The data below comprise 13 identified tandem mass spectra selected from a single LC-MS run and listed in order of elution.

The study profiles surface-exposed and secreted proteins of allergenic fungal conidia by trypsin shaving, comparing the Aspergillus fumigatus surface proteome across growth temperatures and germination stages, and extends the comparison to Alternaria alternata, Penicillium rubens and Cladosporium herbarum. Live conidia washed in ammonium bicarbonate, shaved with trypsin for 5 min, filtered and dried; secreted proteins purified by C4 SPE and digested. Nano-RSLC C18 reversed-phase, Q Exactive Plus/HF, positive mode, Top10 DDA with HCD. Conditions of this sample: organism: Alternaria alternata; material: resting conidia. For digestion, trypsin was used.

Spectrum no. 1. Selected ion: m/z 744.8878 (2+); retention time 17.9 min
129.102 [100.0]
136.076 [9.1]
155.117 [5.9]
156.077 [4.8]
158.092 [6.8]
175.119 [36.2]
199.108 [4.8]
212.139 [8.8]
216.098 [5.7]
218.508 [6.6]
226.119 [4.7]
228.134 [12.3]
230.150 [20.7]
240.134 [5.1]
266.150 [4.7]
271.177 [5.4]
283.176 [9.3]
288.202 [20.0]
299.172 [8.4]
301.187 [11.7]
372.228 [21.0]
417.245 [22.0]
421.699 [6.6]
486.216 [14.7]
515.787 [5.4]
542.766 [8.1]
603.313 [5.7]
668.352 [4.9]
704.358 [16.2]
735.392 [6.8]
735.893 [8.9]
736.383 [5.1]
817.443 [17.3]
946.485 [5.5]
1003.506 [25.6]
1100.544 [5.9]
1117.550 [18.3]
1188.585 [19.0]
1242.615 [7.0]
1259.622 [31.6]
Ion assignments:
175.119	y1
288.202	y2
417.245	y3
603.313	y5
704.358	y6
817.443	y7
946.485	y8
1003.506	y9
1117.550	y10
1188.585	y11
1259.622	y12
230.150	b2
301.187	b3
372.228	b4
158.092	y1-NH3
271.177	y2-NH3
212.139	b2-H2O
283.176	b3-H2O
Matches:
  TKAANGEITADELR (very strong)
Monoisotopic mass: 1487.7580 Da
Bond coverage: 11 of 13
Precursor neutral mass: 1487.761 Da
Stretches of unproven order: T1-K2, A10-D11

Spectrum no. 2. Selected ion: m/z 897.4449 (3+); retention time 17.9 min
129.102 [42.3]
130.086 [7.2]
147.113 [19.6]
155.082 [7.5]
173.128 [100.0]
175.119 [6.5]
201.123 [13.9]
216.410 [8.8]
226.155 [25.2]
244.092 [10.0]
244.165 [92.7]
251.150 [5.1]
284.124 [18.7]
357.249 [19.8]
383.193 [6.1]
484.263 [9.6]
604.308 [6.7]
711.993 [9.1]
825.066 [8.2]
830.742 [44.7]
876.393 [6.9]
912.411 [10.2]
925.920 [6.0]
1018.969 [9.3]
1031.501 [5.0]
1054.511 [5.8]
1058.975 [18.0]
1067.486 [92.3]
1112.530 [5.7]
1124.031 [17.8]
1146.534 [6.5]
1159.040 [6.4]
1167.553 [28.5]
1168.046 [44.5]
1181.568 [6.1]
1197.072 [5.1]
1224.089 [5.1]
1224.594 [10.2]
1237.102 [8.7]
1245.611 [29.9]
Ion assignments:
147.113	y1
244.165	y2
357.249	y3
1054.511	y20²⁺
1197.072	y23²⁺
1245.611	y24²⁺
830.742	y24³⁺
201.123	b2
1112.530	b12
1167.553	b23²⁺
1224.089	b24²⁺
129.102	y1-H2O
130.086	y1-NH3
226.155	y2-H2O
1237.102	y24-NH3²⁺
1159.040	b23-NH3²⁺
173.128	a2
155.082	int PG
244.092	int NE
284.124	int PGE
383.193	int VPGE
1168.046	b23²⁺ isotope
1224.594	b24²⁺ isotope
Matches:
  TVPGEVGGSGRDNLAHRNNETGDLPK (strong)
Monoisotopic mass: 2689.3168 Da
Bond coverage: 7 of 25
Precursor neutral mass: 2689.313 Da
Stretches of unproven order: T1-V2, G4-V6, G7-D12, N13-D23

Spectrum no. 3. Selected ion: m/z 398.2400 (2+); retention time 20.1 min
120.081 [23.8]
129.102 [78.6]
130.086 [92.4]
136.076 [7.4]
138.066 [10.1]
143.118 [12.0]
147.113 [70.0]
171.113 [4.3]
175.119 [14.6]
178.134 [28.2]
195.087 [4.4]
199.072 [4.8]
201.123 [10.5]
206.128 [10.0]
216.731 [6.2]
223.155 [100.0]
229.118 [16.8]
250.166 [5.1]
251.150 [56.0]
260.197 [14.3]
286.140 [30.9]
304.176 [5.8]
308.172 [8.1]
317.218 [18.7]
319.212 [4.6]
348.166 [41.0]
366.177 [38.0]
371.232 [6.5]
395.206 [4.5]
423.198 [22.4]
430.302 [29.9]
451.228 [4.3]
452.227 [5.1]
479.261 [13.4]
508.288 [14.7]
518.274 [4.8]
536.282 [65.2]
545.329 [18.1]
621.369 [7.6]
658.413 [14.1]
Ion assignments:
147.113	y1
260.197	y2
317.218	y3
545.329	y5
658.413	y6
251.150	b2
479.261	b4
536.282	b5
129.102	y1-H2O
130.086	y1-NH3
518.274	b5-H2O
223.155	a2
508.288	a5
143.118	int GL-CO
171.113	int GL
201.123	int VE-CO
229.118	int VE
286.140	int VEG
Matches:
  HIVEGLK (strong)
Monoisotopic mass: 794.4650 Da
Bond coverage: 5 of 6
Precursor neutral mass: 794.465 Da
Stretches of unproven order: V3-E4

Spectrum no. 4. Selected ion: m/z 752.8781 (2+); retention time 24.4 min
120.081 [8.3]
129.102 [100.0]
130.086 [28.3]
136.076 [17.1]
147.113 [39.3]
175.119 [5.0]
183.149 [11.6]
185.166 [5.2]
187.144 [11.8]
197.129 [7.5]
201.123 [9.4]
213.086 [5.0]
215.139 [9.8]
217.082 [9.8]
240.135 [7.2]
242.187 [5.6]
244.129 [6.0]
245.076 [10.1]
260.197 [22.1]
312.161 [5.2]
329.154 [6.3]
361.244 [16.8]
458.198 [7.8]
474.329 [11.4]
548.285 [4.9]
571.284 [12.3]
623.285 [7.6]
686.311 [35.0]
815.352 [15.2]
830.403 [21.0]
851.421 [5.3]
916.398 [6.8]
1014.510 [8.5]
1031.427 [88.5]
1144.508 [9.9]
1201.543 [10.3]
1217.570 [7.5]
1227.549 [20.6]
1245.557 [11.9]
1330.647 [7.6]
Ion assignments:
147.113	y1
260.197	y2
361.244	y3
474.329	y4
329.154	b3
458.198	b4
571.284	b5
686.311	b6
815.352	b7
916.398	b8
1031.427	b9
1144.508	b10
1245.557	b11
623.285	b11²⁺
129.102	y1-H2O
130.086	y1-NH3
242.187	y2-H2O
1227.549	b11-H2O
1217.570	a11
187.144	int IT-CO
197.129	int IT-H2O
215.139	int IT
217.082	int TD
245.076	int DE
Matches:
  GRDEIDETDITIK (very strong)
Monoisotopic mass: 1503.7417 Da
Bond coverage: 10 of 12
Precursor neutral mass: 1503.742 Da
Stretches of unproven order: G1-D3

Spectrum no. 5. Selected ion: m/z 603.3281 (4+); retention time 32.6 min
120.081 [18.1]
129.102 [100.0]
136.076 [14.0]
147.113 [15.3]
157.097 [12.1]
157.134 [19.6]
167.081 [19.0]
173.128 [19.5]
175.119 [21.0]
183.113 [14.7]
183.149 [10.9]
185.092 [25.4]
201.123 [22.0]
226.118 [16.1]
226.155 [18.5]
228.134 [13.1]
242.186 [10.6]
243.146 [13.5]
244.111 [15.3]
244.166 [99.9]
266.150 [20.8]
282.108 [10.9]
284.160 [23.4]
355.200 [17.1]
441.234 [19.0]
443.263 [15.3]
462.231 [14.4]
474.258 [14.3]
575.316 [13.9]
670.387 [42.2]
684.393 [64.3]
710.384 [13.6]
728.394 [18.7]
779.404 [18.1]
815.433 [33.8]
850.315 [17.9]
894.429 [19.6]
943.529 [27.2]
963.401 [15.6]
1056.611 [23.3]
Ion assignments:
147.113	y1
244.166	y2
474.258	y4
684.393	y6
815.433	y7
943.529	y8
1056.611	y9
670.387	y12²⁺
228.134	b2
443.263	b4
728.394	b7
129.102	y1-H2O
226.155	y2-H2O
355.200	y3-H2O
710.384	b7-H2O
157.097	int SP-CO
167.081	int SP-H2O
173.128	int TV-CO
183.113	int TV-H2O
185.092	int SP
201.123	int TV
242.186	int LK
243.146	int NK
266.150	int PSV-H2O
284.160	int PSV
441.234	int PLTE
Matches:
  LNKSPSTVEDPSVLKMPLTEPK (very strong)
Monoisotopic mass: 2409.2825 Da
Bond coverage: 11 of 21
Precursor neutral mass: 2409.283 Da
Stretches of unproven order: L1-N2, K3-S4, P5-T7, V8-D10, P11-V13, P17-L18, T19-E20

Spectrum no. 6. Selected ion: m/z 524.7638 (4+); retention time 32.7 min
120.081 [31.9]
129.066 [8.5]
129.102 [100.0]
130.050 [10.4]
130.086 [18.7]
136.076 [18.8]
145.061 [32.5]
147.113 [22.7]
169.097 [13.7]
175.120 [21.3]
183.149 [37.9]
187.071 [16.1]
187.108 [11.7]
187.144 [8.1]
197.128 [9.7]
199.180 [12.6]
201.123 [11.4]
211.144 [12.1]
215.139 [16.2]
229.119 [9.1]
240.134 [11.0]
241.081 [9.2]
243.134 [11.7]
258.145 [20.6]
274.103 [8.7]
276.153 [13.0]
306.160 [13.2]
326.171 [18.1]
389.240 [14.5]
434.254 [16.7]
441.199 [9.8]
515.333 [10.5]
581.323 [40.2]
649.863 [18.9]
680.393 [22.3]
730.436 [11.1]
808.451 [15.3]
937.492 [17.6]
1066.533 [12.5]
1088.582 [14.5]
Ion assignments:
175.120	y1
306.160	y2
434.254	y3
581.323	y4
680.393	y5
808.451	y6
937.492	y7
1066.533	y8
187.108	a2
120.081	immonium F
Matches:
  VDTKTNEELEEQVFKMR (very strong)
Monoisotopic mass: 2095.0256 Da
Bond coverage: 8 of 16
Precursor neutral mass: 2095.026 Da
Stretches of unproven order: V1-L9

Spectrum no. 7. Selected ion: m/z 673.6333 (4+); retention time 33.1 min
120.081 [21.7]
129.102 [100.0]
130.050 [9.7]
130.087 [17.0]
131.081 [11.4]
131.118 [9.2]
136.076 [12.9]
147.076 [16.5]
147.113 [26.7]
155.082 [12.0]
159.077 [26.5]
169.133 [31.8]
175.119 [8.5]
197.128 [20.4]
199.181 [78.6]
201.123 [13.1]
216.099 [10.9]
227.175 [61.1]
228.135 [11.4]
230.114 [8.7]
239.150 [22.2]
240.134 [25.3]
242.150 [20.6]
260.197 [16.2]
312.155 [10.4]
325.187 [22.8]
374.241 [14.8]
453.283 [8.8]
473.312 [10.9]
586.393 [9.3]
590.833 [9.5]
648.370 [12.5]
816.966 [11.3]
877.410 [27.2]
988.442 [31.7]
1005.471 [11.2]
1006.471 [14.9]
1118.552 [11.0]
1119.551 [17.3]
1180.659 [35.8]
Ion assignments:
147.113	y1
260.197	y2
374.241	y3
473.312	y4
586.393	y5
1180.659	y11
590.833	y11²⁺
816.966	y15²⁺
648.370	y24⁴⁺
159.077	b2
216.099	b3
129.102	y1-H2O
130.087	y1-NH3
131.081	a2
312.155	int PVD
325.187	int PVQ
453.283	int PVQK
136.076	immonium Y
Matches:
  TGGPVDYKKIPVQKPGPDEVLVNIK (strong)
Monoisotopic mass: 2690.5007 Da
Bond coverage: 10 of 24
Precursor neutral mass: 2690.504 Da
Stretches of unproven order: P4-I10, P11-K14, P15-V20

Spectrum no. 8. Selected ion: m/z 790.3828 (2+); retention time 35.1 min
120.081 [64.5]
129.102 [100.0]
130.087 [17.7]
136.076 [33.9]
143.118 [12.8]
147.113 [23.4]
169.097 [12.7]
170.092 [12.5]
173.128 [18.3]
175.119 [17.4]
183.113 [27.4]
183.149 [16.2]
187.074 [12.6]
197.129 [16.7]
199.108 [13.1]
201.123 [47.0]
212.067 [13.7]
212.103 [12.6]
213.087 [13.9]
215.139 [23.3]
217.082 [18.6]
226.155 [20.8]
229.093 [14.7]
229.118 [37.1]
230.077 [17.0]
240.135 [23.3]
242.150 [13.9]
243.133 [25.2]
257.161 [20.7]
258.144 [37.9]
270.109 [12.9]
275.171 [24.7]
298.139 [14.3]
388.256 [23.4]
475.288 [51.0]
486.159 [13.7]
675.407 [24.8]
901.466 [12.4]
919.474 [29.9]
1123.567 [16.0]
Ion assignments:
147.113	y1
275.171	y2
388.256	y3
475.288	y4
675.407	y6
919.474	y8
1123.567	y10
229.118	b2
129.102	y1-H2O
130.087	y1-NH3
257.161	y2-H2O
258.144	y2-NH3
901.466	y8-H2O
201.123	a2
229.093	int NN
230.077	int DN
242.150	int LQ
120.081	immonium F
Matches:
  IDNNGFEDSLSLQK (very strong)
Monoisotopic mass: 1578.7526 Da
Bond coverage: 8 of 13
Precursor neutral mass: 1578.751 Da
Stretches of unproven order: I1-D2, G5-F6, E7-D8, S9-L10

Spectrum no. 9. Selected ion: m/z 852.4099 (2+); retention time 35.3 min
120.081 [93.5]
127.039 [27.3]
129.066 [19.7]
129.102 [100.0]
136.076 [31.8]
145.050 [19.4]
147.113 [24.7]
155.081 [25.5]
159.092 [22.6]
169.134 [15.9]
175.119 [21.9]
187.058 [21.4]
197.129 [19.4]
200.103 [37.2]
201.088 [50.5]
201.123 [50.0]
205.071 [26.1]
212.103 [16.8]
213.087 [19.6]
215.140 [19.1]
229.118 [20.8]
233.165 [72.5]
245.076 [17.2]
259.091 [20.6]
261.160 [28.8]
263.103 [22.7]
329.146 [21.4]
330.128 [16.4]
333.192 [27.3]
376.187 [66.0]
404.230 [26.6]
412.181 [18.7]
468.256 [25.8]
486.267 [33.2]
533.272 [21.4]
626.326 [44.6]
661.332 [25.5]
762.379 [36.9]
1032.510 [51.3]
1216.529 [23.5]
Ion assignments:
147.113	y1
333.192	y2
404.230	y3
533.272	y4
661.332	y6
762.379	y7
1032.510	y10
129.066	b2
200.103	b3
329.146	b4
129.102	y1-H2O
330.128	int AEE
159.092	immonium W
Matches:
  GAAEETIGNVTGAEAWK (strong)
Monoisotopic mass: 1702.8162 Da
Bond coverage: 10 of 16
Precursor neutral mass: 1702.805 Da
Stretches of unproven order: G1-A2, E5-I7, G8-V10, G12-A13

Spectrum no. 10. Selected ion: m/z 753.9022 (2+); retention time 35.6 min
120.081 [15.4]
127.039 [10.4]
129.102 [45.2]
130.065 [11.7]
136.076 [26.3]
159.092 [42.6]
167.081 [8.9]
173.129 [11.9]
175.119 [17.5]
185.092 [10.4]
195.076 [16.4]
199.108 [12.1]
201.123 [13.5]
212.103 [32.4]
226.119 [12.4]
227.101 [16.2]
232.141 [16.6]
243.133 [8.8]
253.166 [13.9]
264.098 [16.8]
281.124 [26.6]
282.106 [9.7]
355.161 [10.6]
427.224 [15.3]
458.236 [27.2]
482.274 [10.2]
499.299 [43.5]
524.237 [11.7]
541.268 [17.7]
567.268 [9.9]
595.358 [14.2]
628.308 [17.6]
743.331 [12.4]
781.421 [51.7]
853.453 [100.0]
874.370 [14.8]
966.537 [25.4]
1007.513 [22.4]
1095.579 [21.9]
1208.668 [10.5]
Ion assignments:
175.119	y1
499.299	y4
853.453	y7
966.537	y8
1095.579	y9
1208.668	y10
212.103	b2
482.274	y4-NH3
195.076	b2-NH3
281.124	b3-H2O
282.106	b3-NH3
524.237	b5-NH3
167.081	int PS-H2O
173.129	int SL-CO
185.092	int PS
199.108	int EP-CO
201.123	int SL
226.119	int PQ
227.101	int EP
243.133	int LE
355.161	int PQE
Matches:
  NPSLELPQEPLNR (very strong)
Monoisotopic mass: 1505.7838 Da
Bond coverage: 7 of 12
Precursor neutral mass: 1505.790 Da
Stretches of unproven order: N1-P2, P7-E9, P10-N12
Probably mixed in: IRPLDADPEWEMDSM[Oxidation]PEGR (3+, m/z 754.00): y2 232.141, y4 458.236, b5 595.358, b7 781.421, b9 1007.513

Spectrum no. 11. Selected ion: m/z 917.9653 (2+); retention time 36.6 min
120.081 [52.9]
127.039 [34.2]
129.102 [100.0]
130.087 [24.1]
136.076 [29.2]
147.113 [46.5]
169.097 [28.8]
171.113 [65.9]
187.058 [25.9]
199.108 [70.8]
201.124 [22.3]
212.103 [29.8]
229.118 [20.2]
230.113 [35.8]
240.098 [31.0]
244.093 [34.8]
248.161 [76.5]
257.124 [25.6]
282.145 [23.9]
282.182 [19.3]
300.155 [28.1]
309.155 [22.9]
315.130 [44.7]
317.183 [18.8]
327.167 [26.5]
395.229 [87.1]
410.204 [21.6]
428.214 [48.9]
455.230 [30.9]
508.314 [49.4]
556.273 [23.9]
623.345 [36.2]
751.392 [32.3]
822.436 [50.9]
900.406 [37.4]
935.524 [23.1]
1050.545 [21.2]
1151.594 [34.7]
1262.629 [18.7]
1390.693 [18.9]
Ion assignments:
147.113	y1
248.161	y2
395.229	y3
508.314	y4
623.345	y5
751.392	y6
822.436	y7
935.524	y8
1050.545	y9
1151.594	y10
199.108	b2
300.155	b3
428.214	b4
556.273	b5
900.406	b8
129.102	y1-H2O
130.087	y1-NH3
1262.629	y11-NH3
1390.693	y12-NH3
282.145	b3-H2O
410.204	b4-H2O
171.113	a2
201.124	int DI-CO
212.103	int TQ-H2O
229.118	int DI
230.113	int TQ
244.093	int QD
257.124	int QQ
309.155	int PTQ-H2O
315.130	int AQD
327.167	int PTQ
120.081	immonium F
Matches:
  TPTQQQTDIAQDIFTK (very strong)
Monoisotopic mass: 1833.9109 Da
Bond coverage: 14 of 15
Precursor neutral mass: 1833.916 Da
Stretches of unproven order: T1-P2

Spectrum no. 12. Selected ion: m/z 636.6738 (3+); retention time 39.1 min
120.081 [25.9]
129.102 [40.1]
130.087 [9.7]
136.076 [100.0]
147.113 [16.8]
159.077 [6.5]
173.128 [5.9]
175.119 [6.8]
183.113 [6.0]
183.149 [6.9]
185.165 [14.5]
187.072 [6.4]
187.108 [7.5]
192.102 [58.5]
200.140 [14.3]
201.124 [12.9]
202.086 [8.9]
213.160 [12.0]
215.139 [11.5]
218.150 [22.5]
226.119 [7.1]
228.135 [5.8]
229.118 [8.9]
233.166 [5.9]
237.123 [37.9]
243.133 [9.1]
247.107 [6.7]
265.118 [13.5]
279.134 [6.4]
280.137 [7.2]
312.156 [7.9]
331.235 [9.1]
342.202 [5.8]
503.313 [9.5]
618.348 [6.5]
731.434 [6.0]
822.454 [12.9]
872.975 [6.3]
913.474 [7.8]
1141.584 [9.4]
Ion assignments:
147.113	y1
218.150	y2
331.235	y3
503.313	y5
618.348	y6
731.434	y7
822.454	y16²⁺
872.975	y17²⁺
265.118	b2
129.102	y1-H2O
130.087	y1-NH3
200.140	y2-H2O
201.124	y2-NH3
247.107	b2-H2O
237.123	a2
159.077	int TG
185.165	int VL-CO
187.072	int GE
213.160	int VL
228.135	int AGV
229.118	int LD
136.076	immonium Y
Matches:
  YTGETERLAGVLDTALAK (strong)
Monoisotopic mass: 1907.0000 Da
Bond coverage: 8 of 17
Precursor neutral mass: 1907.000 Da
Stretches of unproven order: G3-V11, T14-A15

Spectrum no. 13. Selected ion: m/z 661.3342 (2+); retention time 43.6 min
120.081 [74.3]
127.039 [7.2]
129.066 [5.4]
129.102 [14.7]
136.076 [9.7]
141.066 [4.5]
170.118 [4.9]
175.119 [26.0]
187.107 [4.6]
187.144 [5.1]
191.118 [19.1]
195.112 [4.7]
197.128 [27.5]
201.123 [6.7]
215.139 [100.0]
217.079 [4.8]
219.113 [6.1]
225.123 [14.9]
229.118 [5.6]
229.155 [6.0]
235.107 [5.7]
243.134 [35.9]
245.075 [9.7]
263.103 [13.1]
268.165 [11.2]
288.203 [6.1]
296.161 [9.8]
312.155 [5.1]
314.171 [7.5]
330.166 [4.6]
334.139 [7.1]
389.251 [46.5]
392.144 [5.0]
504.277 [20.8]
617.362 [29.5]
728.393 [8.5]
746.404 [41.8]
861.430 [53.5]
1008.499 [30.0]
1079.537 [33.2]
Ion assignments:
175.119	y1
288.203	y2
389.251	y3
504.277	y4
617.362	y5
746.404	y6
861.430	y7
1008.499	y8
1079.537	y9
243.134	b2
314.171	b3
728.393	y6-H2O
225.123	b2-H2O
296.161	b3-H2O
215.139	a2
191.118	int AF-CO
201.123	int LD-CO
219.113	int AF
229.118	int LD
235.107	int FD-CO
245.075	int DE
263.103	int FD
312.155	int LDT-H2O
330.166	int LDT
334.139	int AFD
392.144	int FDE
120.081	immonium F
Matches:
  ELAFDELDTLR (very strong)
Monoisotopic mass: 1320.6561 Da
Bond coverage: 9 of 10
Precursor neutral mass: 1320.654 Da
Stretches of unproven order: E1-L2